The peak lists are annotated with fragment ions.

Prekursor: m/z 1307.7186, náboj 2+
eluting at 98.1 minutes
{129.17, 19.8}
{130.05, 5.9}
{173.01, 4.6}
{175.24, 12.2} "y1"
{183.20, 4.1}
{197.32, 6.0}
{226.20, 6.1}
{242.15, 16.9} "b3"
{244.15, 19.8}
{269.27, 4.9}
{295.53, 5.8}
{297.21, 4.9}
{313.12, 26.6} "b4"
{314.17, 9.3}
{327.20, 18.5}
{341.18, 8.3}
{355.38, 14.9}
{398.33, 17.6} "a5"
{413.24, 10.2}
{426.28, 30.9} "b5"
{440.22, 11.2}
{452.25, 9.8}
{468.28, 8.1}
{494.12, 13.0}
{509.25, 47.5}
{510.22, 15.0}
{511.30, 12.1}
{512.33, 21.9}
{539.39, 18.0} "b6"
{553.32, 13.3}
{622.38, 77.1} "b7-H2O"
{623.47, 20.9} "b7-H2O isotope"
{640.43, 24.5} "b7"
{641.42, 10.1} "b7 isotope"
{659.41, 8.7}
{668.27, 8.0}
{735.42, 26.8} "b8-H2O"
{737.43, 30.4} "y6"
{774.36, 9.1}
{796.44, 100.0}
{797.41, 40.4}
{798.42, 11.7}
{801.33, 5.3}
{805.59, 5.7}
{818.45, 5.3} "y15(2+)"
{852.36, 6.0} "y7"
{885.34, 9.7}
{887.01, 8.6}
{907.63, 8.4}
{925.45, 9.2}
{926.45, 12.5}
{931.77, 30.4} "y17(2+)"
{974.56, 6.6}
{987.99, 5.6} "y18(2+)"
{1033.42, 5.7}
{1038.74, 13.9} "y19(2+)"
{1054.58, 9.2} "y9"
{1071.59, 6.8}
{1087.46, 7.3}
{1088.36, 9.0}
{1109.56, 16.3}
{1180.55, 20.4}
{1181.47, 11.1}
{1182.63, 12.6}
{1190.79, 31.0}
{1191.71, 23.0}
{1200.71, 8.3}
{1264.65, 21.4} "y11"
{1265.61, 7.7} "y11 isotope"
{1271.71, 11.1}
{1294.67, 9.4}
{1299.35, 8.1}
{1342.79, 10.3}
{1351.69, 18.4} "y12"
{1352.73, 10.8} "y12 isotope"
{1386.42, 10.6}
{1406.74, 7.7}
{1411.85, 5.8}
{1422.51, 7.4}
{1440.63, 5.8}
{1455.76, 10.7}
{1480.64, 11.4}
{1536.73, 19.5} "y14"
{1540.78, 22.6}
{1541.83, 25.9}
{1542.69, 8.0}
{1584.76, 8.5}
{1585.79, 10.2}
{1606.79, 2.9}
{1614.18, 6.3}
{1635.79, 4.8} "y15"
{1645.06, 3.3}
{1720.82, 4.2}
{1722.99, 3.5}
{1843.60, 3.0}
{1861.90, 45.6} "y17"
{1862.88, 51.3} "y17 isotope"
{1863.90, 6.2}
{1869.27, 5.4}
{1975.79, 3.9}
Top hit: AVAALLTIPEVGKSPIMADFSSQIR
Chance of being right: 99%
Close rivals: none
Mods: none | Calculated mass: 2613.4200 Da | Precursor error: +1.0 ppm | Share of listed intensity explained: 38% | Bonds covered: 14 of 24 | Protein match: Cullin-associated NEDD8-dissociated protein 2 (CAND2, O75155) | Residues: 1184-1208 | Neutral mass: 2613.423 Da | Stretches of unproven order: A1-A3, P9-E10, G12-K13, P15-I16, M17-A18, F20-I24

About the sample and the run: Species of origin: Homo sapiens. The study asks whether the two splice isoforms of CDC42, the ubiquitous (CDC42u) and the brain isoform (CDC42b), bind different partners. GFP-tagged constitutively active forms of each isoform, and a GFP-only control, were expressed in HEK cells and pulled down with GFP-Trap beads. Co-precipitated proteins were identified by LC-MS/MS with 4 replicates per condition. GFP-Trap pull-down from transfected HEK cell lysates, on-bead trypsin/LysC digestion, C18 StageTip desalting; nanoLC C18 50 cm, 100 min gradient, Orbitrap Fusion with HCD and ion-trap MS/MS; Sequest HT/Proteome Discoverer search results (.msf). Sample conditions: strain: HEK; material: cell lysate; extract: GFP-Trap immunoprecipitation, on-bead trypsin/LysC digest; time: 2 days after transfection. Enzyme used for proteolysis: trypsin. Note that the data were acquired on Orbitrap Fusion with HCD fragmentation. Expect fragment mass errors of up to 0.5 m/z.